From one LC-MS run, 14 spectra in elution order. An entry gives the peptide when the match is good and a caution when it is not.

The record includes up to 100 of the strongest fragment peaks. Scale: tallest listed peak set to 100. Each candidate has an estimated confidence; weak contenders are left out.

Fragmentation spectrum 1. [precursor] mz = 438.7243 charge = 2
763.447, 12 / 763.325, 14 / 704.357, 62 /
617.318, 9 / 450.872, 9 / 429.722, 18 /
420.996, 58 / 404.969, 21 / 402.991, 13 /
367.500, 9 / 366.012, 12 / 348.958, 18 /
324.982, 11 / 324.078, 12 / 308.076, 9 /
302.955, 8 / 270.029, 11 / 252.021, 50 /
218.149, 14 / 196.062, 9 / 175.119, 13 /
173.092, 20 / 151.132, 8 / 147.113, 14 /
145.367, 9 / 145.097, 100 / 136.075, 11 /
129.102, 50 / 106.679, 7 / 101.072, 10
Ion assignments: y1+ +K = 147.11 | y2+ +A = 218.15 | y6+ = 617.32 | y7+ +S = 704.36 | b2+ +TA = 173.09 | y1-H2O+ = 129.10 | a2+ = 145.10 | precursor-H2O++ = 429.72
Leading candidate: TASGNVEAK (firm)
Monoisotopic mass: 875.4349 Da
Mass error: -0.9 ppm
Precursor neutral mass: 875.434 Da

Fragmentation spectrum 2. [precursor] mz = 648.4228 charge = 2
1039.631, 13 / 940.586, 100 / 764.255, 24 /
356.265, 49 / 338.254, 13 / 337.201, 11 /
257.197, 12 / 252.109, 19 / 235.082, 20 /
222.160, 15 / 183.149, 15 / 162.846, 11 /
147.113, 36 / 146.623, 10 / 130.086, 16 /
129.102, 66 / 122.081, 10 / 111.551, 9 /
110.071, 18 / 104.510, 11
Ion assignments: y1+ +K = 147.11 | y9+ = 940.59 | b2+ +KK = 257.20 | b3+ +V = 356.27 | y1-H2O+ = 129.10 | y1-NH3+ = 130.09 | b3-H2O+ = 338.25
Leading candidate: KKVPVSVNLLAK (good)
Monoisotopic mass: 1294.8337 Da
Mass error: -2.0 ppm
Precursor neutral mass: 1294.831 Da

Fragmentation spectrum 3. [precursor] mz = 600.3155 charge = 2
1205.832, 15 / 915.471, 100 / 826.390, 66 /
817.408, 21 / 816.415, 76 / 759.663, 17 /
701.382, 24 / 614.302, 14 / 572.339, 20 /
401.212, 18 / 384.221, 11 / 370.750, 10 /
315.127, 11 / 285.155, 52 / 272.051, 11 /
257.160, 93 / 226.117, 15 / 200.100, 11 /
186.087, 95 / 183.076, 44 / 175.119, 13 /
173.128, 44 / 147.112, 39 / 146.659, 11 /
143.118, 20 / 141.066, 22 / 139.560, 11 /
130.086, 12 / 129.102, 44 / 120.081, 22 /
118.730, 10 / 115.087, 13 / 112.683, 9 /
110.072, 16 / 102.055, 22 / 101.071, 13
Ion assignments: y1+ +K = 147.11 | y6+ = 572.34 | y7+ +E = 701.38 | y8+ +D = 816.42 | y9+ +V = 915.47 | b3+ +GGA = 186.09 | b4+ +V = 285.16 | b5+ +V = 384.22 | y1-H2O+ = 129.10 | y1-NH3+ = 130.09 | a4+ = 257.16 | imm E = 102.06
Leading candidate: GGAVVDEGPTGIK (firm)
Monoisotopic mass: 1198.6194 Da
Mass error: -2.4 ppm
Precursor neutral mass: 1198.616 Da

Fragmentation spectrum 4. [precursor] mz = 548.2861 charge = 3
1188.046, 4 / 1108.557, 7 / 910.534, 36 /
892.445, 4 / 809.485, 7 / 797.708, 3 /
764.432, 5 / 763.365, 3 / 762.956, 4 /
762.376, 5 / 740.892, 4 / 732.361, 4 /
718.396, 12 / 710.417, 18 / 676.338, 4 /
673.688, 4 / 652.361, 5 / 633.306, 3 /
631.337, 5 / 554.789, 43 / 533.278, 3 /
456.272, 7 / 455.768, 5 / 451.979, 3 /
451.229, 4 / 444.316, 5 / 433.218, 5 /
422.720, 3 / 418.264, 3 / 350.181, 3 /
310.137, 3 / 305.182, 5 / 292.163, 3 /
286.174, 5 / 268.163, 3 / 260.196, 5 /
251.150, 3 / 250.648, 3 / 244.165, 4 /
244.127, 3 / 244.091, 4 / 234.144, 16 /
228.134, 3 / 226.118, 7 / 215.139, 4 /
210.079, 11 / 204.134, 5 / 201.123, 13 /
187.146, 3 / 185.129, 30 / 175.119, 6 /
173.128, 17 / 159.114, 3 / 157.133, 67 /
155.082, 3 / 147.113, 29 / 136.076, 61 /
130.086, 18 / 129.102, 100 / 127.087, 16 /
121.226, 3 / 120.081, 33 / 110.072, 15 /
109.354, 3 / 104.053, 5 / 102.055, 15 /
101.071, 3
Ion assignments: y1+ +K = 147.11 | y2+ +S = 234.14 | y3+ +A = 305.18 | y4+ +L = 418.26 | y6+ +AY = 652.36 | y10+ = 1108.56 | y10++ = 554.79 | y12++ +DK = 676.34 | y12+++ = 451.23 | b2+ +YK = 292.16 | b7++ = 422.72 | y1-H2O+ = 129.10 | y1-NH3+ = 130.09 | y4-NH3++ = 201.12 | int PPD = 310.14 | imm F = 120.08 | imm Y = 136.08
Leading candidate: YKDKPPDFAYLASK (firm)
Monoisotopic mass: 1641.8403 Da
Mass error: -2.3 ppm
Precursor neutral mass: 1641.836 Da

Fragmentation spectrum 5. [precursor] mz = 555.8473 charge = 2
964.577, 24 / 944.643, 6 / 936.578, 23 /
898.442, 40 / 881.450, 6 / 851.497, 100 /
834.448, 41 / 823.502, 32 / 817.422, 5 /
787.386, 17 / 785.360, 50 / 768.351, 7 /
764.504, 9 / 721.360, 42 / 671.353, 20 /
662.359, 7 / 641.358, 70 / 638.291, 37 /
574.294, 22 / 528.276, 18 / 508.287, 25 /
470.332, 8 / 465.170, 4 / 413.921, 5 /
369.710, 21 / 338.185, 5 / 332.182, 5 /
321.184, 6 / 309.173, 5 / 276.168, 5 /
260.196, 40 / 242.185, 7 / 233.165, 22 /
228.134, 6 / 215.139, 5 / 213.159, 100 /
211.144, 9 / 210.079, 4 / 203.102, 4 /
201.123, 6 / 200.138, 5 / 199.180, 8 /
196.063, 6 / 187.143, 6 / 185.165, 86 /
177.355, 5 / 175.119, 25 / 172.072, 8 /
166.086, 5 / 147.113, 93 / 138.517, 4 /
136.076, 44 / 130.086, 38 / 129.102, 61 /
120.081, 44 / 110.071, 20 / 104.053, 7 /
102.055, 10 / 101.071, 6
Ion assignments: y1+ +K = 147.11 | y2+ +I = 260.20 | y4+ +PL = 470.33 | b4+ = 528.28 | b5+ +I = 641.36 | b5++ = 321.18 | b6++ +P = 369.71 | b7+ +L = 851.50 | b8+ +I = 964.58 | y1-H2O+ = 129.10 | y1-NH3+ = 130.09 | y2-H2O+ = 242.19 | y8-H2O+ = 936.58 | a7+ = 823.50 | imm E = 102.06
Leading candidate: RLEEIPLIK (fair)
Precursor neutral mass: 1109.680 Da

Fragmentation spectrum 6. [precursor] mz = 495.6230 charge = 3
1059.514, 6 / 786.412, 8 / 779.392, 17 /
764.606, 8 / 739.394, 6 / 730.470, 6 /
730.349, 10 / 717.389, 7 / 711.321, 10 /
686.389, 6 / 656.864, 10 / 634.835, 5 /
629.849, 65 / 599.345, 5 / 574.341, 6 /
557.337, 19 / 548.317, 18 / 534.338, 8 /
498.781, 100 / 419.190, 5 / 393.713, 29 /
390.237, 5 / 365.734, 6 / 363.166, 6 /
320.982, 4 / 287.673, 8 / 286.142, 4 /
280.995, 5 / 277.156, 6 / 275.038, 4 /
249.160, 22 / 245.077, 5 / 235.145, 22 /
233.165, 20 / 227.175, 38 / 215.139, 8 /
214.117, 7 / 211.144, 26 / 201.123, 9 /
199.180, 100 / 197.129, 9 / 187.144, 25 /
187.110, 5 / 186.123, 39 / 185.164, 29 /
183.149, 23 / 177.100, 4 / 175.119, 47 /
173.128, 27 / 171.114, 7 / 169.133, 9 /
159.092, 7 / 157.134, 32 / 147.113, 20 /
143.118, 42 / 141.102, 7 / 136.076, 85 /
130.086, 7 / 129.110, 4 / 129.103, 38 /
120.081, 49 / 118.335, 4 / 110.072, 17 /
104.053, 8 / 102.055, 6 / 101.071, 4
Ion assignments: y1+ +R = 175.12 | y5+ = 574.34 | y5++ = 287.67 | y7+ +PD = 786.41 | y7++ = 393.71 | y9++ +PL = 498.78 | y10++ +V = 548.32 | y11++ +Y = 629.85 | y12++ +I = 686.39 | b2+ +II = 227.18 | b3+ +Y = 390.24 | a2+ = 199.18 | int VP-CO = 169.13 | int PL-CO = 183.15 | int VP = 197.13 | int PL = 211.14 | int IY-CO = 249.16 | int IY = 277.16 | imm Y = 136.08
Leading candidate: IIYVPLPDAATRR (firm)
Monoisotopic mass: 1483.8511 Da
Mass error: -2.6 ppm
Precursor neutral mass: 1483.847 Da

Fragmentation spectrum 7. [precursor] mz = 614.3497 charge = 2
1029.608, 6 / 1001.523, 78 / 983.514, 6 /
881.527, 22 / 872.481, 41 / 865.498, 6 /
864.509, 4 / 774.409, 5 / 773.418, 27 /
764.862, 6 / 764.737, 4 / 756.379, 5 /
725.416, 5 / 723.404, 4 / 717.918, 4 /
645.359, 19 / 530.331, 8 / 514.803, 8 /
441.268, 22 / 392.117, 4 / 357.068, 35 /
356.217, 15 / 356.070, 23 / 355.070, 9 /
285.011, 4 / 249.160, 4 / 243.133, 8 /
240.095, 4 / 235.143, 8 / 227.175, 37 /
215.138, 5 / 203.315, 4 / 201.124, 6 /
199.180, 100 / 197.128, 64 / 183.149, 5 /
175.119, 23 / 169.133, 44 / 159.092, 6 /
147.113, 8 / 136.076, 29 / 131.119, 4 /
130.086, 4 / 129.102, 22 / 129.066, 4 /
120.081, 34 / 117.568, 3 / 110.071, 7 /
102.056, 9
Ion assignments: y1+ +R = 175.12 | y4+ +ELI = 530.33 | y5+ +D = 645.36 | y6+ +Q = 773.42 | y7+ +V = 872.48 | y8+ +E = 1001.52 | b2+ +LI = 227.18 | b3+ +E = 356.22 | y6-NH3+ = 756.38 | y8-H2O+ = 983.51 | a2+ = 199.18 | int IE-CO = 215.14 | int IE = 243.13 | imm E = 102.06
Leading candidate: LIEVQDELIR (firm)
Monoisotopic mass: 1226.6871 Da
Mass error: -1.8 ppm
Precursor neutral mass: 1226.685 Da

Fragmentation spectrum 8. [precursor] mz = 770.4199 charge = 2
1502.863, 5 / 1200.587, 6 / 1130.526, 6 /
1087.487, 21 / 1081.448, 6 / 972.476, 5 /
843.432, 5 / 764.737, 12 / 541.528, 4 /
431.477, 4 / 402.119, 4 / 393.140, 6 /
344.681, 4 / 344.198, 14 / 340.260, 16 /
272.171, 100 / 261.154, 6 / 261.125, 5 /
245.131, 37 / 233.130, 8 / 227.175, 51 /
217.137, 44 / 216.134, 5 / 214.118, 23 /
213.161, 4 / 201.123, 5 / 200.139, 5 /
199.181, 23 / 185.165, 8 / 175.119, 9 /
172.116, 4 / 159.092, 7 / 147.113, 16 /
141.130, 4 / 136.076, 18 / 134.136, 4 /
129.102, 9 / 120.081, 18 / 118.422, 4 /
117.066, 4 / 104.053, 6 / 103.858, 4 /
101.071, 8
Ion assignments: y1+ +R = 175.12 | y2+ +P = 272.17 | y8+ = 843.43 | y9+ +E = 972.48 | y11+ +ID = 1200.59 | b2+ +IL = 227.18 | b3+ +I = 340.26 | a2+ = 199.18 | int NV = 214.12
Leading candidate: ILIIDEATANVDPR (firm)
Monoisotopic mass: 1538.8304 Da
Mass error: -3.4 ppm
Precursor neutral mass: 1538.825 Da

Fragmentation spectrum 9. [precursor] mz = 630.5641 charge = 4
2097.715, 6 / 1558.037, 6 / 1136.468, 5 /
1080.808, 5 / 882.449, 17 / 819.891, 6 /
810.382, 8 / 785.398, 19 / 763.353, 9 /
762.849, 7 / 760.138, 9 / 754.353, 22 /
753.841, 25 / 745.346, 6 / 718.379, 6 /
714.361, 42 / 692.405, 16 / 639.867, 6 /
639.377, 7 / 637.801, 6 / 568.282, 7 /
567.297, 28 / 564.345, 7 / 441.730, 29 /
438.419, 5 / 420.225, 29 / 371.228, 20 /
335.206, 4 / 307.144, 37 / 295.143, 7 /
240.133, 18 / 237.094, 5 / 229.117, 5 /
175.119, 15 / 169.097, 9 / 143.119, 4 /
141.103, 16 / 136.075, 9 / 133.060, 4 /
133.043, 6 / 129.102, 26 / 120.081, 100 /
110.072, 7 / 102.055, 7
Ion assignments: y2+ +C[+57.0215]K = 307.14 | y3+ +L = 420.23 | y4+ +F = 567.30 | y5+ +F = 714.36 | y6+ +A = 785.40 | y7+ +P = 882.45 | y7++ = 441.73 | b3+ +EKL = 371.23 | b10++ = 637.80 | b12++ +YS = 762.85 | y1-H2O+ = 129.10 | b2-H2O+ = 240.13 | b12-H2O++ = 753.84 | b13-H2O++ = 810.38 | a1+ = 102.06 | int PA-CO = 141.10 | int PA = 169.10 | int FF = 295.14 | imm H = 110.07 | imm F = 120.08 | imm C(cam) = 133.04 | imm Y = 136.08 | b12++ isotope = 763.35
Leading candidate: EKLTELM[+15.9949]FEHYSIPAFFLC[+57.0215]K (good)
Monoisotopic mass: 2518.2276 Da
Mass error: -0.1 ppm
Precursor neutral mass: 2518.227 Da

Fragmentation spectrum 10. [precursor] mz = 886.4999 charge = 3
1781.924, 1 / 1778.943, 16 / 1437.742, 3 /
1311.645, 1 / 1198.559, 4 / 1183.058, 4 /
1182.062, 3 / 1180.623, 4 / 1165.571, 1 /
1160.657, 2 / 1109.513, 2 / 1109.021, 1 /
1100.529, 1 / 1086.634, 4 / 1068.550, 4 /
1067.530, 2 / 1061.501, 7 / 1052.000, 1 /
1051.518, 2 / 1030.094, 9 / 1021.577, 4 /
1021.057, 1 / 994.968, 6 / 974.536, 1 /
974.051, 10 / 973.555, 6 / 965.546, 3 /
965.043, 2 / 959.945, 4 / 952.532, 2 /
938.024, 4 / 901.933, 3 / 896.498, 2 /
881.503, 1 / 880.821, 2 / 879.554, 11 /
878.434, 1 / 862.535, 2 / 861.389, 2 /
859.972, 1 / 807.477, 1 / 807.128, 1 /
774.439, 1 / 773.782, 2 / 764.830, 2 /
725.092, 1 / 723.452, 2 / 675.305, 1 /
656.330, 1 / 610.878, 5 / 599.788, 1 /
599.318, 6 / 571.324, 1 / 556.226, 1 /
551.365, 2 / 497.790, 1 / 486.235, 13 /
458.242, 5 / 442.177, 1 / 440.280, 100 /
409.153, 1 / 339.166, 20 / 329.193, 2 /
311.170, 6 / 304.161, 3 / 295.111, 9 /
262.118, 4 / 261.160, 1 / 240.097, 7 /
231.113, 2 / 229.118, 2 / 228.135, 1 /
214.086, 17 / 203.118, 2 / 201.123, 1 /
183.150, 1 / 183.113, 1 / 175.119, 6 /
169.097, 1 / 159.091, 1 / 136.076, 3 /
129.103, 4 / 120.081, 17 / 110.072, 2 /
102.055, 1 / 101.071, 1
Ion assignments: y1+ +R = 175.12 | y3+ +PG = 329.19 | y8+ = 879.55 | y8++ = 440.28 | y9++ +D = 497.79 | y11++ +II = 610.88 | y17++ = 938.02 | y18++ +A = 973.56 | y19++ +L = 1030.09 | y20++ +I = 1086.63 | y21+++ +F = 773.78 | b2+ +[-17.0265]-QQ = 240.10 | b3+ +V = 339.17 | b4+ +F = 486.24 | b5+ +I = 599.32 | b13+ = 1437.74 | b16+ +IID = 1778.94 | y8-NH3+ = 862.54 | y18-NH3++ = 965.04 | a3+ = 311.17 | a4+ = 458.24 | a5+ = 571.32 | precursor-NH3+++ = 880.82 | int PA = 169.10 | int DI-CO = 201.12 | int QV = 228.14 | int DI = 229.12 | int FI = 261.16 | int PAILR = 551.37 | imm Q = 101.07 | imm F = 120.08 | y18-NH3++ isotope = 965.55 | y18++ isotope = 974.05
Leading candidate: [-17.0265]-QQVFILAATNRPDIIDPAILRPGR (good)
Monoisotopic mass: 2656.4813 Da
Mass error: -1.3 ppm
Precursor neutral mass: 2656.478 Da

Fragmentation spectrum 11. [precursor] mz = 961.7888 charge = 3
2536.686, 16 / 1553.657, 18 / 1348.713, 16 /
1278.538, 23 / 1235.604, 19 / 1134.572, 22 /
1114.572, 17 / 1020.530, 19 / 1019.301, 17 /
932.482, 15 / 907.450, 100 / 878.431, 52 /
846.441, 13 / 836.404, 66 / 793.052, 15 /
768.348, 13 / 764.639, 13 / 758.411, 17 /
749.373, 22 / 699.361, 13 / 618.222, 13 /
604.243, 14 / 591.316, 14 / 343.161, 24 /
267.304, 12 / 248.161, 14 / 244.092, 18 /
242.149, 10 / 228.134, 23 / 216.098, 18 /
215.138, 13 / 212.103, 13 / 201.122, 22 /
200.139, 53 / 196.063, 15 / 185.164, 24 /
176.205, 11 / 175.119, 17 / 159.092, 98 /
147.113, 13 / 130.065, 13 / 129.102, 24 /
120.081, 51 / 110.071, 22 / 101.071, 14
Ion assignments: y1+ +K = 147.11 | y2+ +T = 248.16 | y5+ +SQQ = 591.32 | y7+ +GT = 749.37 | y8+ +S = 836.40 | y9+ +A = 907.45 | y10+ +I = 1020.53 | y11+ +N = 1134.57 | y12+ +T = 1235.60 | y13+ +L = 1348.71 | b2+ +NE = 244.09 | b11+ = 1278.54 | y1-H2O+ = 129.10 | a2+ = 216.10 | int NI-CO = 200.14 | int TL = 215.14 | int NI = 228.13 | int LQ = 242.15 | imm Q = 101.07 | imm F = 120.08 | imm W = 159.09
Leading candidate: NENC[+57.0215]TLQFEAAWALTNIASGTSQQTK (good)
Monoisotopic mass: 2882.3505 Da
Mass error: -2.1 ppm
Precursor neutral mass: 2882.345 Da

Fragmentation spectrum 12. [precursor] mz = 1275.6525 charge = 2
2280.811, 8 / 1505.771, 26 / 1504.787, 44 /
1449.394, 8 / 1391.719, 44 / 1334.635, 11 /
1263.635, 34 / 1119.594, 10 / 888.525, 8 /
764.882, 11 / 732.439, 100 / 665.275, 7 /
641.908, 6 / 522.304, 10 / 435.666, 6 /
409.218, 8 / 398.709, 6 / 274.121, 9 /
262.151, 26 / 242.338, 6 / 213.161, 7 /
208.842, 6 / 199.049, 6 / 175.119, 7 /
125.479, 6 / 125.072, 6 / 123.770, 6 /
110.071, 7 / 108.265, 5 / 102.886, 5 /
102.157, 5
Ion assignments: y1+ +R = 175.12 | y2+ +S = 262.15 | y3+ +F = 409.22 | y4+ +L = 522.30 | y6+ +PI = 732.44 | y8+ +GV = 888.53 | y10+ +C[+57.0215]A = 1119.59 | y12+ +GS = 1263.64 | y14+ +GA = 1391.72 | y15+ +L = 1504.79 | b2+ +IV = 213.16
Leading candidate: IVFDTQGDGILGAGSC[+57.0215]AGVPILFSR (good)
Monoisotopic mass: 2549.2948 Da
Mass error: -1.7 ppm
Precursor neutral mass: 2549.290 Da

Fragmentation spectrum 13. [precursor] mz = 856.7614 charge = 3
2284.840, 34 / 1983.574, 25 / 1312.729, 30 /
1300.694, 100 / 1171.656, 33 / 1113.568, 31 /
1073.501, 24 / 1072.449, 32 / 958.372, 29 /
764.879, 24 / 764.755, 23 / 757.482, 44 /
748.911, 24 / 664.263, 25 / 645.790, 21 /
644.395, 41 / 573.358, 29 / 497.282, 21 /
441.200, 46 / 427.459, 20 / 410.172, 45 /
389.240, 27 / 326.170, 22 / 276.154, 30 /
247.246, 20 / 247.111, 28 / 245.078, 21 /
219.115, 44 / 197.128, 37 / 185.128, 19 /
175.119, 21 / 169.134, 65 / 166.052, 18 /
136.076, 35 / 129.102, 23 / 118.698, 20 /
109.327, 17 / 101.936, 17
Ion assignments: y2+ +EK = 276.15 | y3+ +L = 389.24 | y5+ +AL = 573.36 | y6+ +A = 644.40 | y7+ +I = 757.48 | y11+ = 1171.66 | y12+ +E = 1300.69 | y14++ +PV = 748.91 | b2+ +M[+15.9949]V = 247.11 | b3+ +Y = 410.17 | b9+ = 1072.45 | y1-H2O+ = 129.10 | a2+ = 219.12 | int PV-CO = 169.13 | int IA = 185.13 | int PV = 197.13 | int ED = 245.08 | int PVE = 326.17 | int PVED = 441.20 | imm Y = 136.08
Leading candidate: M[+15.9949]VYSTC[+57.0215]SLNPVEDEAVIAALLEK (good)
Monoisotopic mass: 2567.2499 Da
Mass error: +4.9 ppm
Precursor neutral mass: 2567.262 Da

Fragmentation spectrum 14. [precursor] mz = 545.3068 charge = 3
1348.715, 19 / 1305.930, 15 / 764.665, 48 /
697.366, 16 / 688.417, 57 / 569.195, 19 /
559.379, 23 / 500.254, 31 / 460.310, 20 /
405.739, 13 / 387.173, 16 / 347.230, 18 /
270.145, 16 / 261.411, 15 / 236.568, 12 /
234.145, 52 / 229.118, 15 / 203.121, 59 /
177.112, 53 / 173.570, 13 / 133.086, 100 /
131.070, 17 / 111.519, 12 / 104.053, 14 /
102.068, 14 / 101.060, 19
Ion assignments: y2+ +SK = 234.15 | y3+ +L = 347.23 | y4+ +I = 460.31 | y5+ +V = 559.38 | y6+ +E = 688.42 | b4-H2O+ = 387.17 | b5-H2O+ = 500.25 | a2+ = 203.12 | int ID = 229.12 | imm M = 104.05
Leading candidate: MVSSIIDSLEVILSK (good)
Monoisotopic mass: 1632.9008 Da
Mass error: -1.4 ppm
Precursor neutral mass: 1632.899 Da

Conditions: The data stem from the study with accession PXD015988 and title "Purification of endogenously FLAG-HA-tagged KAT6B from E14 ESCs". The biological material was derived from Mus musculus. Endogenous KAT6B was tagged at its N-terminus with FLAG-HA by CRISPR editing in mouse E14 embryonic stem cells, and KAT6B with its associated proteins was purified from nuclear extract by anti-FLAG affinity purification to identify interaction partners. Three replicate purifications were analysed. The sample: strain: E14 embryonic stem cells; material: nuclear extract; genotype: endogenous N-terminal FLAG-HA-tagged Kat6b; treatment: FLAG affinity purification, bait KAT6B; extract: anti-FLAG pull-down eluate, in-gel trypsin digest. Cleavage enzyme: trypsin. The instrument was Orbitrap Fusion Lumos, and the fragmentation method was HCD.